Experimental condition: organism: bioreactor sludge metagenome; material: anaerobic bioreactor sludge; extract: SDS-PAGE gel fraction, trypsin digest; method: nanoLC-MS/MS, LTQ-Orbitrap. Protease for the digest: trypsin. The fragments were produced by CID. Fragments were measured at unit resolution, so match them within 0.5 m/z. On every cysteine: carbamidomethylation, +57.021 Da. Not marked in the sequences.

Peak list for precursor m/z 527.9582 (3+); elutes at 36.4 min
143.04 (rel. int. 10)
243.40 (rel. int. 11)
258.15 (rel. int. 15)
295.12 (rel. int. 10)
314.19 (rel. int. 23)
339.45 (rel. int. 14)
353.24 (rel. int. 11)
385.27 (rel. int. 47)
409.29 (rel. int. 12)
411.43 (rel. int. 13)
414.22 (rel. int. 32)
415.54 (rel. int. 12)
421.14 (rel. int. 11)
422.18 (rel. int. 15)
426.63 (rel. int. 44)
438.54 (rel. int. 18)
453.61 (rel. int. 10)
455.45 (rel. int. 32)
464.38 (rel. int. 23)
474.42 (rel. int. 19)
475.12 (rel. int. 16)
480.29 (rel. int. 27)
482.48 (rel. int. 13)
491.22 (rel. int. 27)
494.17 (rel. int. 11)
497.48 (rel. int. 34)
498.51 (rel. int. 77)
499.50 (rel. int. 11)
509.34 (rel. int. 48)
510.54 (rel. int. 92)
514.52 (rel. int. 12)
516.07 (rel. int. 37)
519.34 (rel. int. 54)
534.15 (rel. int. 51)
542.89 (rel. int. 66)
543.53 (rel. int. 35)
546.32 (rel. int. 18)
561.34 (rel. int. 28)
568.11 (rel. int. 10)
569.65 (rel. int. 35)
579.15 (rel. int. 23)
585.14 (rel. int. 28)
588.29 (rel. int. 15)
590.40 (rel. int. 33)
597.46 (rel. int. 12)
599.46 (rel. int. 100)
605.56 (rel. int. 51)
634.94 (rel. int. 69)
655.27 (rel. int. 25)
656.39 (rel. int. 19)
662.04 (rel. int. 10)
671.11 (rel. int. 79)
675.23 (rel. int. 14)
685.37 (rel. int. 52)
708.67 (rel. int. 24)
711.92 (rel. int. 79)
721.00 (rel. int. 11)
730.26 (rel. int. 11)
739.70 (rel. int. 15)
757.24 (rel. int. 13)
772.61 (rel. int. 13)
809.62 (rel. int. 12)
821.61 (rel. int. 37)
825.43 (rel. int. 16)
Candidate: AAVLAAASGITSAIATGH
Assignment confidence: 0.99
Modifications: none | Elemental formula: C68H116N20O23 | Calculated mass: 1580.8522 Da | Mass error: +0.3 ppm | Matched intensity: 39% | Cleavage: one end was not made by the enzyme
What each peak is:
- 314.19: y3
- 385.27: y4
- 426.63: b5
- 497.48: b6
- 498.51: y5
- 499.50: y5 M+1
- 534.15: b13-H2O++
- 542.89: b13++
- 569.65: y6
- 579.15: y13++
- 599.46: b14++
- 634.94: b15++
- 671.11: y15++
- 685.37: b16++